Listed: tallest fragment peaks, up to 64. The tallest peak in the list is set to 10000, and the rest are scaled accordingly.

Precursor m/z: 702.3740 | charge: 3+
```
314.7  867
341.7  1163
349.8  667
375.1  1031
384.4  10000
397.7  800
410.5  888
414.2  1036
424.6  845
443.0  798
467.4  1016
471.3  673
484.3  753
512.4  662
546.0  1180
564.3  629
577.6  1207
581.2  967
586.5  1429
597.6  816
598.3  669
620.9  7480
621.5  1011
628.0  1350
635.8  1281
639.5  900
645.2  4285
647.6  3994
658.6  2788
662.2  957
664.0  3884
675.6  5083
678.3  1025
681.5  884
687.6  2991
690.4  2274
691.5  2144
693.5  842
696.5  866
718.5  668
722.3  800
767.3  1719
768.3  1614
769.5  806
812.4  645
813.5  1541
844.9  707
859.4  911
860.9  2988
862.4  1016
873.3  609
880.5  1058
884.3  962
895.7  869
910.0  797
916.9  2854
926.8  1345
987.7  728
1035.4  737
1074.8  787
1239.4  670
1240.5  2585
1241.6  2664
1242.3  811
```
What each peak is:
y4 484.3
y8 812.4
y12 1240.5
y12++ 620.9
b3 471.3
b5++ 349.8
b10++ 647.6
b5-NH3 681.5
b6-H3PO4++ 384.4
b10-H3PO4++ 598.3
b12-H3PO4++ 690.4
b17-H3PO4++ 916.9
y6++ or b4++ 314.7
b16-H3PO4++ or y17-H3PO4++ 860.9
Shortlist:
1. (tmt)-GALRAS(ph)PPSFPSGSPVLR, 98%
PTMs: a TMT 6/10/11-plex tag on the N-terminus and phosphorylation on S6
Formula: C88[13C]4H151N25[15N]O28P
Mass error: -1.5 ppm
Share of listed intensity explained: 36%
Bond coverage: 5 of 17
Measured neutral mass: 2104.100 Da

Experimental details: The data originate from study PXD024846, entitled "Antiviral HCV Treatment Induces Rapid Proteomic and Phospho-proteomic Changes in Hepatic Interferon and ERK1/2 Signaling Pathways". The sample was obtained from Homo sapiens. Experimental condition: material: liver biopsy; clinical group: chronic hepatitis C virus infection; treatment: before and after direct-acting antiviral therapy mixed in TMT plex. Instrument used: Orbitrap Fusion. Fragment m/z values are accurate only to about 0.5.